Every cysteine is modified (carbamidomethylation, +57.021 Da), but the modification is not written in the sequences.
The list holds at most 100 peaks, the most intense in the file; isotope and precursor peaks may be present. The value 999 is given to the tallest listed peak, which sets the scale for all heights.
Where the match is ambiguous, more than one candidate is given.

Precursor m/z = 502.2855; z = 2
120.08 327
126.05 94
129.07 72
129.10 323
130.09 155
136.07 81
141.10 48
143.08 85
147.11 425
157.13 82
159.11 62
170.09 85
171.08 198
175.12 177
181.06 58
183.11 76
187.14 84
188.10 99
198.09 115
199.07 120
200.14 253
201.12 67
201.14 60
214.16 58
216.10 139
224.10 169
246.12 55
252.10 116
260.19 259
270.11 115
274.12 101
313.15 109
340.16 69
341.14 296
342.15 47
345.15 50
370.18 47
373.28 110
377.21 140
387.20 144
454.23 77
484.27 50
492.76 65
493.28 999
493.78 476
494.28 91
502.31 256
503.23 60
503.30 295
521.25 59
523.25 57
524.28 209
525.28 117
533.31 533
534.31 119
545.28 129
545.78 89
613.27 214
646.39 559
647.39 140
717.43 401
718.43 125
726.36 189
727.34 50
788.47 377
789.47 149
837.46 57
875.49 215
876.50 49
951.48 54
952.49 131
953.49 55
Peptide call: QSAALCILK
Assignment confidence: very high
Modified residues: only the fixed ones
Chemical formula: C43H78N12O13S
Calculated monoisotopic mass: 1002.5532 Da
Error: +3.2 ppm
Backbone bonds with an ion: 8 of 8
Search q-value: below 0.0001
From protein: AP-2 complex subunit alpha (apa-2, Q22601)
Position in protein: 165-173
Species: Caenorhabditis elegans
Measured neutral mass: 1002.556 Da
What each peak is: 129.10 y1-H2O, 130.09 y1-NH3, 143.08 internal AA, 147.11 y1, 188.10 a2, 198.09 b2-H2O, 199.07 b2-NH3, 216.10 b2, 246.12 internal LC-CO, 260.19 y2, 270.11 b3-NH3, 274.12 internal LC, 340.16 b4-H2O, 341.14 b4-NH3, 342.15 b4-NH3 M+1, 345.15 internal ALC, 373.28 y3, 387.20 internal LCI, 454.23 b5-NH3, 493.28 prec-H2O++, 493.78 prec-H2O++ M+1, 494.28 prec-H2O++ M+2, 533.31 y4, 534.31 y4 M+1, 613.27 b6-H2O, 646.39 y5, 647.39 y5 M+1, 717.43 y6, 718.43 y6 M+1, 726.36 b7-H2O, 727.34 b7-NH3, 788.47 y7, 789.47 y7 M+1, 875.49 y8, 876.50 y8 M+1

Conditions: The sample originates from Caenorhabditis elegans. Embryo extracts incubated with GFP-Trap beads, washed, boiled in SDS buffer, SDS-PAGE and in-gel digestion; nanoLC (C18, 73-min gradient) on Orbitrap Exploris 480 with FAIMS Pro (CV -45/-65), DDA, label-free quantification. Recorded for this sample: material: embryos; treatment: heat stress (26 °C); extract: GFP-Trap immunoprecipitation. Digestion enzyme: trypsin. Which instrument and fragmentation? Orbitrap Exploris 480 and HCD.